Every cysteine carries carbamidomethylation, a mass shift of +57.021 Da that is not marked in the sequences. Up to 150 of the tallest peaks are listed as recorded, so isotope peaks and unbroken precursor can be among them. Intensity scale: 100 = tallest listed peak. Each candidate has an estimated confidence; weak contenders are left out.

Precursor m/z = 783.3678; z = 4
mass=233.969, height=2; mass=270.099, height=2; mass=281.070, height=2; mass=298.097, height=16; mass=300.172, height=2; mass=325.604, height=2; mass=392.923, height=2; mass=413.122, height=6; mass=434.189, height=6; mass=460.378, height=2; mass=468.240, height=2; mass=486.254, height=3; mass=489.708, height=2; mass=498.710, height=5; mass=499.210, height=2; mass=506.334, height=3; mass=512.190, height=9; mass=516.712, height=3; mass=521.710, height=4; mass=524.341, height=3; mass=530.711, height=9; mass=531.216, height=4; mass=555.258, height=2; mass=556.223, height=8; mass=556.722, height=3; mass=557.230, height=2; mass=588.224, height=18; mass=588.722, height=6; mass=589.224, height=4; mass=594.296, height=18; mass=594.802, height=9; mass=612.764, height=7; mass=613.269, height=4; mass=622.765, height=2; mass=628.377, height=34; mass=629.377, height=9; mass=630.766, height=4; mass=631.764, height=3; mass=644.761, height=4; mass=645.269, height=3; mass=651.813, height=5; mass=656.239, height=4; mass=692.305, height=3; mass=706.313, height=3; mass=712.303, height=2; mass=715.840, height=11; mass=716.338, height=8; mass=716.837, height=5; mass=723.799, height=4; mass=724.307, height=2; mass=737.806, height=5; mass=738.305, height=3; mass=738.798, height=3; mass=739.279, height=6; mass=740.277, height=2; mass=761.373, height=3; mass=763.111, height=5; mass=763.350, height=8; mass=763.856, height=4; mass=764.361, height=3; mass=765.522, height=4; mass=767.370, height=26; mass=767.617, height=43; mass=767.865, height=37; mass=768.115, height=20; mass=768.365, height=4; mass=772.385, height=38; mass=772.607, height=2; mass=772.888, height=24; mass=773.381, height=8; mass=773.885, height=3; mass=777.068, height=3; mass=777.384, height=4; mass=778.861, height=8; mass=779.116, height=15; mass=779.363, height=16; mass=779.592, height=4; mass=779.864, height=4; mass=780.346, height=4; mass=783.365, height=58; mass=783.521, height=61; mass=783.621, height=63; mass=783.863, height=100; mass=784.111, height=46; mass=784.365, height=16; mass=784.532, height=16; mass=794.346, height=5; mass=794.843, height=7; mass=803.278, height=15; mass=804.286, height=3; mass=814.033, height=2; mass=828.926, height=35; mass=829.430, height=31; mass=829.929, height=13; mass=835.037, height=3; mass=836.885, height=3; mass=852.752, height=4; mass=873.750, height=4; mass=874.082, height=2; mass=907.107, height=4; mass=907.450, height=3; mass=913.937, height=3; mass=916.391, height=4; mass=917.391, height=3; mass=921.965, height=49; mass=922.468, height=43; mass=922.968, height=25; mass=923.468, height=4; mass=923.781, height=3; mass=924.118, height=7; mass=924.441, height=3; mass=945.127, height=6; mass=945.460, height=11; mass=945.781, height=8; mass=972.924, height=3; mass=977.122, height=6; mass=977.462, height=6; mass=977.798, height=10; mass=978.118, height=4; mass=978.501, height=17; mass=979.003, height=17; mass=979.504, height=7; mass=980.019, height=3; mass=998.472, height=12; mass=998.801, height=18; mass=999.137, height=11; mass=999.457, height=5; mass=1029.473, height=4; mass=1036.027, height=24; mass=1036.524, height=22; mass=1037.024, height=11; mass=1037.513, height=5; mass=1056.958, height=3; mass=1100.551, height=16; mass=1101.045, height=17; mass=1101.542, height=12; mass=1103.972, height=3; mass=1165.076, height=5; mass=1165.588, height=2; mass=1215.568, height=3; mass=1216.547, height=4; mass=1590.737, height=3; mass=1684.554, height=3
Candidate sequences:
1. HCDVSGM(ox)KEDLWILQDQCRDPAVSVR (near certain)
Formula: C130H208N40O44S3
Monoisotopic mass: 3129.4430 Da
Error: -0.3 ppm
Intensity explained: 78%
Protein: Condensin-2 complex subunit D3 (NCAPD3, P42695)
Location: 571-596
Precursor neutral mass: 3129.442 Da
Order not fixed by the main ion series: S5-G6, Q17-D20, P21-R26
What each peak is: 270.10 a2; 298.10 b2; 300.17 int LW; 413.12 b3; 486.25 int KEDL; 512.19 b4; 521.71 b9-H2O^2+; 530.71 b9^2+; 531.22 b9^2+ isotope; 588.22 b10^2+; 588.72 b10^2+ isotope; 589.22 b10^2+ 2nd isotope; 594.30 y10^2+; 594.80 y10^2+ isotope; 628.38 y6; 629.38 y6 isotope; 644.76 b11^2+; 645.27 b11^2+ isotope; 651.81 y11^2+; 656.24 b6; 715.84 y12^2+; 716.34 y12^2+ isotope; 716.84 y12^2+ 2nd isotope; 737.81 b12^2+; 738.31 b12^2+ isotope; 738.80 b12^2+ 2nd isotope; 739.28 b7-CH4SO; 740.28 b7-CH4SO isotope; 767.37 precursor-CH4SO^4+; 767.62 precursor-CH4SO^4+ isotope; 767.87 precursor-CH4SO^4+ 2nd isotope; 768.12 precursor-CH4SO^4+ 3rd isotope; 772.39 y13^2+; 772.89 y13^2+ isotope; 773.38 y13^2+ 2nd isotope; 773.89 y13^2+ 3rd isotope; 778.86 precursor-H2O^4+; 779.12 precursor-NH3^4+; 779.36 precursor-NH3^4+ isotope; 783.37 precursor^4+; 783.62 precursor^4+ isotope; 783.86 precursor^4+ 2nd isotope; 784.11 precursor^4+ 3rd isotope; 794.35 b13^2+; 794.84 b13^2+ isotope; 803.28 b7; 804.29 b7 isotope; 828.93 y14^2+; 829.43 y14^2+ isotope; 829.93 y14^2+ 2nd isotope; 835.04 b20^3+; 873.75 y22^3+; 874.08 y22^3+ isotope; 921.97 y15^2+; 922.47 y15^2+ isotope; 922.97 y15^2+ 2nd isotope; 923.47 y15^2+ 3rd isotope; 945.13 y24^3+; 945.46 y24^3+ isotope; 945.78 y24^3+ 2nd isotope; 978.50 y16^2+; 979.00 y16^2+ isotope; 979.50 y16^2+ 2nd isotope; 980.02 y16^2+ 3rd isotope; 998.47 y25^3+; 998.80 y25^3+ isotope; 999.14 y25^3+ 2nd isotope; 999.46 y25^3+ 3rd isotope; 1036.03 y17^2+; 1036.52 y17^2+ isotope; 1037.02 y17^2+ 2nd isotope; 1037.51 y17^2+ 3rd isotope; 1100.55 y18^2+; 1101.05 y18^2+ isotope; 1101.54 y18^2+ 2nd isotope

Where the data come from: The sample was obtained from Homo sapiens. The mass spectrometer used for acquisition was Q Exactive.